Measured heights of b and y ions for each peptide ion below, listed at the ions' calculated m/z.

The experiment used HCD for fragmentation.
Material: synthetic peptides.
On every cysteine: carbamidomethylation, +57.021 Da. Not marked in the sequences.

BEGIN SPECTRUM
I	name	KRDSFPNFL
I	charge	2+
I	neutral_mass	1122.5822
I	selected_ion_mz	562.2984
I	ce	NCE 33
995.495  20 y8
992.495  90 b8
845.426  999 b7
731.383  130 b6
634.331  789 b5
496.751  320 b8²⁺
490.266  190 y4
487.262  70 b4
423.217  450 b7²⁺
400.230  80 b3
393.213  20 y3
366.195  160 b6²⁺
317.669  40 b5²⁺
285.203  40 b2
279.170  480 y2
132.102  110 y1
END SPECTRUM

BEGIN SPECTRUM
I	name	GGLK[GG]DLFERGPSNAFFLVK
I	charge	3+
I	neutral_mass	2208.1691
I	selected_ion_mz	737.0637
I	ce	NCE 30
1079.588  40 y10
991.528  430 y16²⁺
982.505  100 b17²⁺
974.494  40 b8
925.963  200 b16²⁺
925.514  70 y8
870.459  999 y15²⁺
852.429  110 b15²⁺
845.452  30 b7
812.946  330 y14²⁺
778.894  100 b14²⁺
756.404  340 y13²⁺
743.376  30 b13²⁺
698.383  50 b6
686.354  40 b12²⁺
682.870  160 y12²⁺
642.838  20 b11²⁺
618.348  100 y11²⁺
594.312  30 b10²⁺
585.299  50 b5
565.801  20 b9²⁺
511.787  30 y9²⁺
506.334  40 y4
470.272  140 b4
359.265  40 y3
246.181  140 y2
228.134  50 b3
147.113  230 y1
115.050  20 b2
END SPECTRUM

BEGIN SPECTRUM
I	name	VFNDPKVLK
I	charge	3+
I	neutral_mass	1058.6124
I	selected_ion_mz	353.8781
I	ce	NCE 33
813.483  140 y7
701.362  70 b6
699.440  130 y6
584.413  999 y5
487.360  400 y4
480.779  20 y8²⁺
476.214  30 b4
407.245  30 y7²⁺
361.187  40 b3
359.265  450 y3
350.224  20 y6²⁺
292.710  589 y5²⁺
260.197  480 y2
247.144  210 b2
147.113  709 y1
END SPECTRUM

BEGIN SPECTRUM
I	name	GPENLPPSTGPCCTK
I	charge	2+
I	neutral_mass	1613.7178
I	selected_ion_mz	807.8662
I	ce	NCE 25
1331.608  20 y12
1217.565  40 y11
1104.481  999 y10
1007.428  90 y9
910.376  20 y8
893.436  10 b9
823.344  20 y7
722.296  40 y6
608.304  20 b6
552.744  140 y10²⁺
511.251  300 b5
408.191  10 y3
398.167  40 b4
284.124  20 b3
155.081  10 b2
END SPECTRUM

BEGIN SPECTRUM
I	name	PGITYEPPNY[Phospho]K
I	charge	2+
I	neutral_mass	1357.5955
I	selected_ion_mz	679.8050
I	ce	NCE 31
1261.550  50 y10
1204.529  20 y9
1091.444  150 y8
990.397  70 y7
827.333  20 y6
758.372  20 b7
698.291  999 y5
661.319  100 b6
601.238  120 y4
532.277  30 b5
504.185  30 y3
390.142  40 y2
369.213  60 b4
268.166  150 b3
155.081  270 b2
147.113  30 y1
END SPECTRUM

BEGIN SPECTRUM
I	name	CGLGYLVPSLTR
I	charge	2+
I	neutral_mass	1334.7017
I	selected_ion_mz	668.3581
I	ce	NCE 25
1175.678  10 y11
1118.657  70 y10
1005.573  509 y9
948.551  210 y8
785.488  519 y7
763.381  200 b7
672.404  410 y6
664.312  180 b6
573.336  999 y5
551.228  170 b5
476.283  60 y4
388.165  140 b4
331.143  390 b3
276.167  20 y2
218.059  220 b2
175.119  30 y1
END SPECTRUM

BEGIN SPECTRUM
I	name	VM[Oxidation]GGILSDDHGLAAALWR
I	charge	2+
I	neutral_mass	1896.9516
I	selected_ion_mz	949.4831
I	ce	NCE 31
1651.855  150 y16
1537.812  70 y14
1424.728  589 y13
1353.647  30 b14
1311.644  999 y12
1282.610  30 b13
1224.612  330 y11
1211.573  80 b12
1109.585  370 y10
1098.488  20 b11
1041.467  60 b10
994.558  689 y9
904.408  30 b9
899.949  310 y17²⁺
857.499  619 y8
826.431  799 y16²⁺
800.478  150 y7
797.920  120 y15²⁺
789.381  30 b8
769.410  110 y14²⁺
712.868  450 y13²⁺
687.394  390 y6
674.354  30 b7
656.326  240 y12²⁺
616.357  320 y5
612.810  20 y11²⁺
587.322  90 b6
545.319  280 y4
497.783  80 y9²⁺
474.282  100 y3
474.238  170 b5
361.198  210 y2
361.154  310 b4
304.133  90 b3
247.111  200 b2
175.119  260 y1
END SPECTRUM

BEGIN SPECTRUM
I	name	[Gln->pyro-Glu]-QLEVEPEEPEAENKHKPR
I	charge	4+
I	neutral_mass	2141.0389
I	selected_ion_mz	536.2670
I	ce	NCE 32
1205.639  20 y10
979.543  20 y8
780.892  240 y13²⁺
779.464  30 y6
732.365  140 y12²⁺
667.844  160 y11²⁺
665.421  20 y5
603.323  999 y10²⁺
582.277  20 b5
554.797  80 y9²⁺
537.326  120 y4
520.930  769 y13³⁺
490.275  150 y8²⁺
454.757  20 y7²⁺
453.234  80 b4
402.551  220 y10³⁺
400.267  70 y3
390.235  40 y6²⁺
354.166  270 b3
272.172  90 y2
269.166  50 y4²⁺
225.123  160 b2
175.119  20 y1
END SPECTRUM

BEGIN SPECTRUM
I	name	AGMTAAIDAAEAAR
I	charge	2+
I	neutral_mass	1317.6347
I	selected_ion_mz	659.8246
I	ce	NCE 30
1059.543  250 y11
958.495  549 y10
887.458  999 y9
816.421  779 y8
731.339  10 b8
703.337  899 y7
616.312  30 b7
588.310  360 y6
530.275  20 y11²⁺
517.273  160 y5
503.228  180 b6
446.236  80 y4
444.233  10 y9²⁺
432.191  170 b5
361.154  180 b4
317.193  100 y3
260.106  100 b3
246.156  30 y2
175.119  70 y1
129.066  10 b2
END SPECTRUM

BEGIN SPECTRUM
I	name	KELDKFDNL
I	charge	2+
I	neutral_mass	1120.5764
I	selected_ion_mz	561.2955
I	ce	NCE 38
993.489  350 y8
876.446  450 b7
864.446  450 y7
761.419  150 b6
751.362  450 y6
636.335  300 y5
614.351  350 b5
508.240  200 y4
486.256  999 b4
438.727  300 b7²⁺
381.213  150 b6²⁺
371.229  300 b3
258.145  200 b2
246.145  400 y2
132.102  450 y1
END SPECTRUM

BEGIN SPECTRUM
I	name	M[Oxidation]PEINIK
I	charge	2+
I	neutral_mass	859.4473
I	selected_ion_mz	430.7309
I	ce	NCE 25
713.419  999 y6
616.366  500 y5
601.265  100 b5
487.324  290 y4
487.222  40 b4
374.240  260 y3
374.138  70 b3
357.213  609 y6²⁺
260.197  140 y2
245.095  130 b2
147.113  430 y1
END SPECTRUM